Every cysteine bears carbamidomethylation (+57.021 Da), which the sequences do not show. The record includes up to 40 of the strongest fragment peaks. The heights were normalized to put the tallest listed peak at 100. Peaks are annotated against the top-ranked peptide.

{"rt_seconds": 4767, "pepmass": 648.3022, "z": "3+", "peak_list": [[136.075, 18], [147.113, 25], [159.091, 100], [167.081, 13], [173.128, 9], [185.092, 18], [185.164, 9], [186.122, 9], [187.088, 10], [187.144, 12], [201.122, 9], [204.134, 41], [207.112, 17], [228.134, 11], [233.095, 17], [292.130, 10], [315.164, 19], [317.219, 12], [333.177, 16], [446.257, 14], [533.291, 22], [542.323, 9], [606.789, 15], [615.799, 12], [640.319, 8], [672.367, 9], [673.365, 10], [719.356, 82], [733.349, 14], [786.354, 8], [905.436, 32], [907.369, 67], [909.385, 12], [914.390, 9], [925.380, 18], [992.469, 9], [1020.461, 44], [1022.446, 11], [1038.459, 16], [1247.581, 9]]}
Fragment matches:
147.11	y1 +K
204.13	y2 +G
333.18	y3 +E
446.26	y4 +I
533.29	y5 +S
719.36	y7 +AD
905.44	y8 +W
1247.58	y12
925.38	b9
1038.46	b10 +I
186.12	y2-18
315.16	y3-18
907.37	b9-18
1020.46	b10-18
233.10	a2
173.13	internal SI-28
201.12	internal SI
228.13	internal VQ
159.09	imm(W)
Proposed sequence: EMVQAHGGDIWADSIEGK
How sure: 99%
Elemental formula: C83H127N23O29S | Precursor error: -2.2 ppm | Backbone bonds with an ion: 9 of 17 | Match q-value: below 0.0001 | From protein: histidine kinase (BATR1942_18290, A0ABN3ZF03) | Location: 573-590 | Measured neutral mass: 1941.885 Da | Order not shown by the fragments: E1-H6, G7-D9, A12-D13

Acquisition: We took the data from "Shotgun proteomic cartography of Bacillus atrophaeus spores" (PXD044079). Material from Bacillus atrophaeus ATCC 9372 was analysed. Sample conditions: strain: ATCC 9372; material: spores; extract: SDS-PAGE single band, trypsin digest. Proteins were subjected to digestion with trypsin. Mass spectrometer: Q Exactive HF.